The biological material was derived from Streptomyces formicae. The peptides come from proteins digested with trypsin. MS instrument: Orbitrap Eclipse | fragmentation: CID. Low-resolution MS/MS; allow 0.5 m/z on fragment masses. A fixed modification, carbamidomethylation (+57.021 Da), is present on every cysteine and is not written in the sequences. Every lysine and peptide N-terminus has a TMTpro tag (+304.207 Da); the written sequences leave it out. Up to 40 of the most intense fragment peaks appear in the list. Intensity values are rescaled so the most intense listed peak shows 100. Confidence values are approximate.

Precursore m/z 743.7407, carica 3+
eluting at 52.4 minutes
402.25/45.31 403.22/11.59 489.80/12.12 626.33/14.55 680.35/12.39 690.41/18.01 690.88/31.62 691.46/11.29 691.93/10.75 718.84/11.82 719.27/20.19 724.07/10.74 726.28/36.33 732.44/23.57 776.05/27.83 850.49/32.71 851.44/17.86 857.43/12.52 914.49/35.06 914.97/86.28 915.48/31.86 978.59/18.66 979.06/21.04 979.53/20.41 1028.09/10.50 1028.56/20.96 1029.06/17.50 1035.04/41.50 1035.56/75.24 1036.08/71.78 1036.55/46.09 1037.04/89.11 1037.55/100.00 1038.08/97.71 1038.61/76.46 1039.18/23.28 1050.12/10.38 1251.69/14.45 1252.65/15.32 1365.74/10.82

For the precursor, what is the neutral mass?
A neutral mass of 2228.200 Da follows from (m/z − 1.00728) × 3.

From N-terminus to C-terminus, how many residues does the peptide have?
A total of 17 residues.

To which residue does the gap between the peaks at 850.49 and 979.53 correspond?
The residue mass of glutamate (E) is 129.04, which matches the gap of 129.04.

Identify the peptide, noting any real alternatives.
ARPHVIGSQEGLYDQVR (99%)

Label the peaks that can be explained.
402.25 [y3], 403.22 [y3+i], 489.80 [b6(2+)], 626.33 [y11(2+) or b9(2+)], 680.35 [y5], 690.88 [b10(2+)], 719.27 [b11(2+)], 732.44 [y13(2+)], 850.49 [y7], 851.44 [y7+i], 857.43 [b13(2+)], 914.97 [b14(2+)], 978.59 [b6 or b15(2+)], 979.53 [y8], 1028.09 [b16(2+)], 1035.56 [b7], 1251.69 [y11]

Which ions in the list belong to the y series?
y3, y5, y7, y8, y11 and y13.

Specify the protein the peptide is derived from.
Endonuclease/exonuclease/phosphatase domain-containing protein (KY5_0895, A0A291Q320), residues 56 to 72.

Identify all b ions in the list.
b6, b7, b10, b11, b13, b14 and b16.